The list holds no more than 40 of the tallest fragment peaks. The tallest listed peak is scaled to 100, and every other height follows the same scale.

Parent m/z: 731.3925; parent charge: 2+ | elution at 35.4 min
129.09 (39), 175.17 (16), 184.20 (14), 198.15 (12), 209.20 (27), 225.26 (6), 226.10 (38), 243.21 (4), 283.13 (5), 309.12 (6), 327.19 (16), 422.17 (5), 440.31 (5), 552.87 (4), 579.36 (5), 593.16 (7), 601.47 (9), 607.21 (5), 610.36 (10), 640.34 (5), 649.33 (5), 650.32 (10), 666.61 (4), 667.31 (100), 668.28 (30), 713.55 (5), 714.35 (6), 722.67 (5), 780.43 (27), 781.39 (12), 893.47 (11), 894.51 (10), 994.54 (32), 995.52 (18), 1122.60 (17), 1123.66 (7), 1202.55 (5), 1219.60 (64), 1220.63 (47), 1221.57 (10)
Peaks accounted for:
* 175.17 = y1 +R
* 667.31 = y6
* 780.43 = y7 +L
* 893.47 = y8 +I
* 994.54 = y9 +T
* 1122.60 = y10 +Q
* 1219.60 = y11 +P
* 243.21 = b2 +NK
* 593.16 = y5-NH3
* 649.33 = y6-H2O
* 650.32 = y6-NH3
* 552.87 = y10-H2O++
* 1202.55 = y11-NH3
* 601.47 = y11-H2O++
* 225.26 = b2-H2O
* 226.10 = b2-NH3
* 440.31 = a4
* 610.36 = y5 or y11++
* 668.28 = y6 iso1
* 781.39 = y7 iso1
* 995.52 = y9 iso1
* 1220.63 = y11 iso1
Best candidate: NKPQTILGNSSFR
Reliability: 99%
Chemical formula: C63H104N20O20 | Share of listed intensity explained: 72% | Bond coverage: 7 of 12 | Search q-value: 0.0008 | Protein match: Rho guanine nucleotide exchange factor 28 (ARHGEF28, Q8N1W1) | Position in protein: 710-722 | Taxon: Homo sapiens | Observed mass: 1460.770 Da | Order taken from the database: N1-K2, G8-F12

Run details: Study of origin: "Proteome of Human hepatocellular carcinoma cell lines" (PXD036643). Source organism: Homo sapiens. The sample: run type: fraction series; strain: HCCLM3; material: cultured cells; health: hepatocellular carcinoma; medium: DMEM with 10% fetal bovine serum; extract: whole-cell lysate tryptic peptides, high-pH reversed-phase fractionated; fraction: 6. The proteins underwent trypsin digestion. Which instrument and fragmentation? Q Exactive HF and HCD. The fragment scans are low resolution (about ±0.5 m/z).